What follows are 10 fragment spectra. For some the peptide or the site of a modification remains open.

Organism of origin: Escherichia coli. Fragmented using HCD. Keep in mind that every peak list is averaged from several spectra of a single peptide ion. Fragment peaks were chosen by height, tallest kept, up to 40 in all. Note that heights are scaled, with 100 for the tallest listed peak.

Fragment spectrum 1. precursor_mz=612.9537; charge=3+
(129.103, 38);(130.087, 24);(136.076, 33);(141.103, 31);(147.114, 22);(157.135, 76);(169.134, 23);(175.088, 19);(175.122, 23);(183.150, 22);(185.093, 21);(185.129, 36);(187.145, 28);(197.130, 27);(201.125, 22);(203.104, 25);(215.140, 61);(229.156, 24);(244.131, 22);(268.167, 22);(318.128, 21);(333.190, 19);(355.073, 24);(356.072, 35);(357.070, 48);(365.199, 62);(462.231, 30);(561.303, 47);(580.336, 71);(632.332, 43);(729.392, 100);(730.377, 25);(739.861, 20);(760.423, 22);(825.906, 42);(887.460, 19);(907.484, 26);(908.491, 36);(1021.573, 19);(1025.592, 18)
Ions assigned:
y1+ 175.122
a2+ 187.145
b2-H2O+ 197.130
b2+ 215.140
PAV internal 268.167
y3+ 333.190
y7++ 365.199
y4+ 462.231
y5+ 561.303
y6+ 632.332
y7+ 729.392
y9+ 887.460
Candidate peptides:
  LTLC[Glutathione]DVSAPAVEASR [99%]

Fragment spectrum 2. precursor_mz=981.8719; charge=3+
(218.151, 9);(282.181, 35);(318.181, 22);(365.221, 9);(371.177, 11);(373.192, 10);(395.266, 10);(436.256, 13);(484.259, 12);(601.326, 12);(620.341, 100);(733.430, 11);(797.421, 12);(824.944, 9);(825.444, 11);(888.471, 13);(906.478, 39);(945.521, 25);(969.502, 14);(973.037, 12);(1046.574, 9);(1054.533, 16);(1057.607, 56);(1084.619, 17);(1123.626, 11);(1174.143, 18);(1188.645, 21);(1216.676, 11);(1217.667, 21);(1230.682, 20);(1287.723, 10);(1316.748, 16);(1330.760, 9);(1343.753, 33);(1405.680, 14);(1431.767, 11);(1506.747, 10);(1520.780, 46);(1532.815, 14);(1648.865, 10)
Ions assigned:
y2+ 218.151
PAL internal 282.181
y3+ 365.221
b4+ 371.177
PALL internal 395.266
y4+ 436.256
b5+ 484.259
y15++ 824.944
y15++ M+1 825.444
y9+ 945.521
y10+ 1046.574
y21++ 1123.626
y22++ 1174.143
y23++ 1230.682
y14+ 1520.780
y15+ 1648.865
Candidate peptides:
  MAPALLTGNTIVIKPS[Methyl]EFTPNNAIAFAK [90%]

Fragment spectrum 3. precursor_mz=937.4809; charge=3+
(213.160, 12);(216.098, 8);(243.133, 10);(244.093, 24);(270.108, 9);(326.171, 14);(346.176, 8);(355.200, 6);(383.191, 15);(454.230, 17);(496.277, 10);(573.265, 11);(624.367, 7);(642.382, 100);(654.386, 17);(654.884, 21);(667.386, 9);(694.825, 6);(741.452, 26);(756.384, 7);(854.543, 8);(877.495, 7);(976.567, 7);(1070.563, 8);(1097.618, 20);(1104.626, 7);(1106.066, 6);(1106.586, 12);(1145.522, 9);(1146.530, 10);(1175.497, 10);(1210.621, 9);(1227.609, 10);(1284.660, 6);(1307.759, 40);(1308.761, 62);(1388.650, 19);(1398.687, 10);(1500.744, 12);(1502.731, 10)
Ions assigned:
b2+ 213.160
PGD internal 270.108
PID internal 326.171
PGDI internal 383.191
PIDQ internal 454.230
PGDII internal 496.277
y6-H2O+ 624.367
y6+ 642.382
y12++ 654.386
y12++ M+1 654.884
y7+ 741.452
b7+ 756.384
y8+ 854.543
y10+ 1097.618
y12+ 1307.759
y12+ M+1 1308.761
Candidate peptides:
  VINDKGEN[Deamidated]GWM[Oxidation]EIPIDQLVPGDIIK [70%]
  VINDKGEN[Deamidated]GW[Oxidation]MEIPIDQLVPGDIIK [15%]
  none of these [15%]
The peaks do not settle the modification site.

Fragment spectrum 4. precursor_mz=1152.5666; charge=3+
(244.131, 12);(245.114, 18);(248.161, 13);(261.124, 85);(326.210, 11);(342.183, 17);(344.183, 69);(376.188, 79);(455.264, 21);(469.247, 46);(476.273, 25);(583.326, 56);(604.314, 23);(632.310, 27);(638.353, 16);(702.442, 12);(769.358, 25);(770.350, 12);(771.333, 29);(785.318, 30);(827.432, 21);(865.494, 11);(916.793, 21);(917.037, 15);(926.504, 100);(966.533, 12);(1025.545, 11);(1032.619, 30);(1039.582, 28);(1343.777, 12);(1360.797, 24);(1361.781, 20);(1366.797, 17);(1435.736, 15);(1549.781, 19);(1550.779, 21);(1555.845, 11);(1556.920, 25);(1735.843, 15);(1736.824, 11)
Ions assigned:
y2+ 248.161
y4+ 476.273
y6+ 702.442
y13-NH3+ 1435.736
y14-NH3+ 1549.781
y14-NH3+ M+1 1550.779
Candidate peptides:
  [Acetyl]-GLNLTNEELAQTFTEWNNGELSSYLIDITK [60%]
  none of these [40%]

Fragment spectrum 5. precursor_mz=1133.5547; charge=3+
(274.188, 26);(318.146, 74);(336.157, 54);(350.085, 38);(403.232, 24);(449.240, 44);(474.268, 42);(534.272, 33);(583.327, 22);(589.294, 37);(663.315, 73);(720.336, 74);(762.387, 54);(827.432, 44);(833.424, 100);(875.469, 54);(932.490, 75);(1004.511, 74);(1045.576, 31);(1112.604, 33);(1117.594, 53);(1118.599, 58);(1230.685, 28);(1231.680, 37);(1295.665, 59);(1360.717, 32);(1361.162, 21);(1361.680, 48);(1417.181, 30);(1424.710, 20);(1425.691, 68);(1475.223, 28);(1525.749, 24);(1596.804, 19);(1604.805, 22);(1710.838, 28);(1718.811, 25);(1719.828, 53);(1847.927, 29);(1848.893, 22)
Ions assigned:
b3-H2O+ 318.146
b3+ 336.157
b4+ 449.240
y4+ 474.268
y5+ 589.294
y6+ 720.336
y7+ 833.424
y8+ 932.490
y9+ 1045.576
y11+ 1295.665
y25-H2O++ 1417.181
y12+ 1424.710
y13+ 1525.749
y14+ 1596.804
y15+ 1710.838
Candidate peptides:
  STFLVEMTETAN[Deamidated]ILHNATEYSLVLMDEIGR [85%]
  STFLVEMTETANILHN[Deamidated]ATEYSLVLMDEIGR [15%]
The peaks do not settle the modification site.

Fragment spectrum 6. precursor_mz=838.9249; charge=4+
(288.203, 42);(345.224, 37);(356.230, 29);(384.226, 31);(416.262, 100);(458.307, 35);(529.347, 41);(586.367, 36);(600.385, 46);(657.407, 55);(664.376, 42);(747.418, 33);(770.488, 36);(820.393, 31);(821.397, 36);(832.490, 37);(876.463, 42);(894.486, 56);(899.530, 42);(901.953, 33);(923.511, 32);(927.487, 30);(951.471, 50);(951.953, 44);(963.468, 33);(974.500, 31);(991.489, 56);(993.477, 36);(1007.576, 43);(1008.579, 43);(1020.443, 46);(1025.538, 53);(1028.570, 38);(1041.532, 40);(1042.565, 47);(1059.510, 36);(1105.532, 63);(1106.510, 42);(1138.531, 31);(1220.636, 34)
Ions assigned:
y2+ 288.203
a4+ 356.230
b4+ 384.226
y4+ 416.262
y5+ 529.347
y6+ 600.385
y7+ 747.418
y8+ 876.463
y9-CH4SO+ 927.487
y9+ 991.489
y10-CH4SO+ 1041.532
y10+ 1105.532
Candidate peptides:
  GLNVMQNLLTAHPDVQAVFAQNDEM[Oxidation]ALGALR [80%]
  none of these [20%]

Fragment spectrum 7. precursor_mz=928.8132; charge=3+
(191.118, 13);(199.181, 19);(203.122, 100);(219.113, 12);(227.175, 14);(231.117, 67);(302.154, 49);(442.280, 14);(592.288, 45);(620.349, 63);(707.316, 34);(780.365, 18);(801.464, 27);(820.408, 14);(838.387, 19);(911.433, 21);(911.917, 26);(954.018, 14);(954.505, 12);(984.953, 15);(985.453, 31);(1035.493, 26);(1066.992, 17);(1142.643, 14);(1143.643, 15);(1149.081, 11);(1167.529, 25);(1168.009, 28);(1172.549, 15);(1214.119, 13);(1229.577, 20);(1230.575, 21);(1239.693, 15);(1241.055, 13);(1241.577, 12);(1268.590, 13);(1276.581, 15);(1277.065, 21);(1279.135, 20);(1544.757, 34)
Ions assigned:
a2+ 199.181
b2+ 227.175
y4+ 442.280
y11++ 620.349
y7+ 801.464
y16++ 954.018
y16++ M+1 954.505
y10+ 1142.643
y10+ M+1 1143.643
y20++ 1214.119
y11+ 1239.693
Candidate peptides:
  IIMEYLDERF[Deamidated]PHPPLMPVYPVAR [90%]

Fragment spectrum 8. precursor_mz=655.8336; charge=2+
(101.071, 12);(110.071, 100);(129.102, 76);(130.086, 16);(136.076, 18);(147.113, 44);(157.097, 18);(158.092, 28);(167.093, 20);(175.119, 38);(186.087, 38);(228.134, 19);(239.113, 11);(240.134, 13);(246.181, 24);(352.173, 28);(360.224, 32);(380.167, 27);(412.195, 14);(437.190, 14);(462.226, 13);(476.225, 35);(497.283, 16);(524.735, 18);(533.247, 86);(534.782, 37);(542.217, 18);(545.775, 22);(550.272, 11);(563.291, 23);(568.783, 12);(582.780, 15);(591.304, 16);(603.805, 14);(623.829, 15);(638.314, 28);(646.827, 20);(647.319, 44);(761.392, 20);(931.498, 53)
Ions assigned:
imm. H 110.071
y1-H2O+ 129.102
y1-NH3+ 130.086
imm. Y 136.076
y1+ 147.113
a2+ 158.092
b2+ 186.087
y2+ 246.181
a4+ 352.173
y3+ 360.224
b4+ 380.167
b5+ 437.190
b9++ 476.225
y4+ 497.283
b10-NH3++ 524.735
b10++ 533.247
y9++ 534.782
b6+ 550.272
y10++ 563.291
b11++ 582.780
precursor-H2O++ 646.827
precursor-NH3++ 647.319
y6+ 761.392
y8+ 931.498
Candidate peptides:
  NAGHGLTYHNVK [99%]

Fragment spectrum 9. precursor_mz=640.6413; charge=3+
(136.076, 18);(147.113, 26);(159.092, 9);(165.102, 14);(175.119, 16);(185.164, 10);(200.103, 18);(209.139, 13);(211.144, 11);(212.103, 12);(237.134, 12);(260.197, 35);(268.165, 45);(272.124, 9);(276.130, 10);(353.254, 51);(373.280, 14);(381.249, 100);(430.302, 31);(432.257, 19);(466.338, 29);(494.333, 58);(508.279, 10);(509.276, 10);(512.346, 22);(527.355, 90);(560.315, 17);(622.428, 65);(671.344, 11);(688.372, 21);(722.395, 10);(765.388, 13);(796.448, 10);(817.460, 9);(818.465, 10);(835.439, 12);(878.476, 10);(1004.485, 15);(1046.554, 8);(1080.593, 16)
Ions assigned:
y1+ 175.119
y4+ 432.257
y5+ 560.315
y6-NH3+ 671.344
y6+ 688.372
y7+ 835.439
Candidate peptides:
  VSE[Methyl]QESEPNAFQQGISR [30%]
  VSEQESE[Methyl]PNAFQQGISR [30%]
  VSEQE[Methyl]SEPNAFQQGISR [30%]
The peaks do not settle the modification site.

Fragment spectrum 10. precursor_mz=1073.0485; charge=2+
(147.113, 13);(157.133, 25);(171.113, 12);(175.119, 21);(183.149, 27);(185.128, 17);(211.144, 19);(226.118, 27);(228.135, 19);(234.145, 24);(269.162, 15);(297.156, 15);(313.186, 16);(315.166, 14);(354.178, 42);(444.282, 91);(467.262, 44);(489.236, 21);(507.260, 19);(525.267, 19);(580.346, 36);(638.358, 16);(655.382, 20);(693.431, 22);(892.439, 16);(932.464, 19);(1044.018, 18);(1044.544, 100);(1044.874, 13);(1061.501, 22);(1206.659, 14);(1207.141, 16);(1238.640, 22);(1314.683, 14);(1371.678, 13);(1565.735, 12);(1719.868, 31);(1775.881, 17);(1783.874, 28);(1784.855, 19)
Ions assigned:
y1+ 147.113
y2+ 234.145
y4+ 444.282
b4+ 467.262
PIYD internal 489.236
b5+ 580.346
y8+ 932.464
y9+ 1061.501
y13+ 1565.735
y15+ 1775.881
Candidate peptides:
  [Carbamidomethyl]-ALQPIYDLLENCD[Carbamidomethyl]VPISK [85%]
  none of these [15%]